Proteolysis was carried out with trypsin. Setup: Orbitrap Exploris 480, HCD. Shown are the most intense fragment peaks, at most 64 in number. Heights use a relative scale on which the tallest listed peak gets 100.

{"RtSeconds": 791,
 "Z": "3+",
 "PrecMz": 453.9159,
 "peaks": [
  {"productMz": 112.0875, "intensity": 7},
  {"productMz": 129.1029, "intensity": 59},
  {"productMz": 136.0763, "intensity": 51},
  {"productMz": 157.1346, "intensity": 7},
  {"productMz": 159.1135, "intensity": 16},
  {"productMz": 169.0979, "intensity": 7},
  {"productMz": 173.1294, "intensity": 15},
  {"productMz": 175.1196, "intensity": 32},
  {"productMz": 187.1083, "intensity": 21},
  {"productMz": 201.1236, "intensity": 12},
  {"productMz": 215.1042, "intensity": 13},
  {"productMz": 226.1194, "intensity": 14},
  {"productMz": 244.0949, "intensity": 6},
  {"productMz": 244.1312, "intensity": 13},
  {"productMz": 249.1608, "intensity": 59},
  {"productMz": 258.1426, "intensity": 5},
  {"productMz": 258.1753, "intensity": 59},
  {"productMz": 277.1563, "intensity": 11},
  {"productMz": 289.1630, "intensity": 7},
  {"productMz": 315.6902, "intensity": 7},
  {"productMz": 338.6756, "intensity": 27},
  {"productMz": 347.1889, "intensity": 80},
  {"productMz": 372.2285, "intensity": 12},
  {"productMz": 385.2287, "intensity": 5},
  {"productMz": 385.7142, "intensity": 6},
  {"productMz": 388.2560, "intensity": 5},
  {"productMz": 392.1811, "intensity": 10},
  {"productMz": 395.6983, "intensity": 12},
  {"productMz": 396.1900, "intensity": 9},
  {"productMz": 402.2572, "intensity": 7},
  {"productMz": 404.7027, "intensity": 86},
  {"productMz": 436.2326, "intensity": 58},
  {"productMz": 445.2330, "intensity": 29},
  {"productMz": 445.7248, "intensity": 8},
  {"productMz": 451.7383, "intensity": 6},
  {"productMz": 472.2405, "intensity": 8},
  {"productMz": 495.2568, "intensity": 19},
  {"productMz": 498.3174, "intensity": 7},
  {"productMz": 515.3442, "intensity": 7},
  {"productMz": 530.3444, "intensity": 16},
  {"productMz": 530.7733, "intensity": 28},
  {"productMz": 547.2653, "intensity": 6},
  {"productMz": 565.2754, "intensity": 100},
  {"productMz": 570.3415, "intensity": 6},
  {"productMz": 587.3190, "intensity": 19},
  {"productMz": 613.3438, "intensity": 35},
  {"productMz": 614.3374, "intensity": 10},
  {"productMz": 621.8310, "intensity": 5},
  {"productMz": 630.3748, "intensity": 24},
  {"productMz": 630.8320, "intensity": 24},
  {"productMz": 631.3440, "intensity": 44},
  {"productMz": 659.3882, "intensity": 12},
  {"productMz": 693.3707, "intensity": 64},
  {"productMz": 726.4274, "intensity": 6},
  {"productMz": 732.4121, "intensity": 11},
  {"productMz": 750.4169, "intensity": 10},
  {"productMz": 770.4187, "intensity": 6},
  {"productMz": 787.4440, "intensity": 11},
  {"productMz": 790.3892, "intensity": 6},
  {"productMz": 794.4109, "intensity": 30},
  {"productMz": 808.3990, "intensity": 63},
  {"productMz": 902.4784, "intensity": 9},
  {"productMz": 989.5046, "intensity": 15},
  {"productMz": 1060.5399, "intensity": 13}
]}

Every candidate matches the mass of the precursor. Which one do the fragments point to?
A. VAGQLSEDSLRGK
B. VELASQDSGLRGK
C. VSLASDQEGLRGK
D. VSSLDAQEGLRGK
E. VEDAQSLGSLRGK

C
Matched b and y ions: 1 for A, 3 for B, 12 for C, 6 for D and 1 for E.

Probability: 99%
Labelled peaks: 530.3444 -> y5, 659.3882 -> y6, 787.4440 -> y7, 902.4784 -> y8, 451.7383 -> y8^2, 989.5046 -> y9, 495.2568 -> y9^2, 1060.5399 -> y10, 530.7733 -> y10^2, 587.3190 -> y11^2, 630.8320 -> y12^2, 187.1083 -> b2, 129.1029 -> y1-H2O, 770.4187 -> y7-NH3, 385.7142 -> y7-NH3^2, 621.8310 -> y12-H2O^2, 169.0979 -> b2-H2O, 159.1135 -> a2, 112.0875 -> R-NH3 immonium